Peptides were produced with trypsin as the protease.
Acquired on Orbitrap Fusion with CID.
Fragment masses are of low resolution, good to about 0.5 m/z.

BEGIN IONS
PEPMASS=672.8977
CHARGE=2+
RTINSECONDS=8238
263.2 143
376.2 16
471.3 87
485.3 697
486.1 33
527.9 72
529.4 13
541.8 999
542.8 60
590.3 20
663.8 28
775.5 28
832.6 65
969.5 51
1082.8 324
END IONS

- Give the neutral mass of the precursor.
  1343.781 Da [(m/z − 1.00728) × 2].

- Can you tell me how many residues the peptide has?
  The peptide is 10 residues long.

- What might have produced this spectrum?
  #1 (+229.16)-SVIFVGHIPF	99%

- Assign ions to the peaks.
  263.2: y2, 376.2: y3, 529.4: b3, 775.5: b5, 832.6: b6, 969.5: b7, 485.3: b7(2+), 1082.8: b8, 541.8: b8(2+), 590.3: b9(2+), 663.8: p-H2O(2+)

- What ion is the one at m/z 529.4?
  At m/z 529.4 the ion is b3, which denotes the first 3 residues (SVI), charge 1+.

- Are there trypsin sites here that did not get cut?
  No site was missed.

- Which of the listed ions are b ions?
  b3, b5, b6, b7, b8 and b9.

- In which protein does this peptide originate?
  FHA domain-interacting nucleolar phosphoprotein (PAPYR_1339, A0ABQ8UUE3), residues 62 to 71.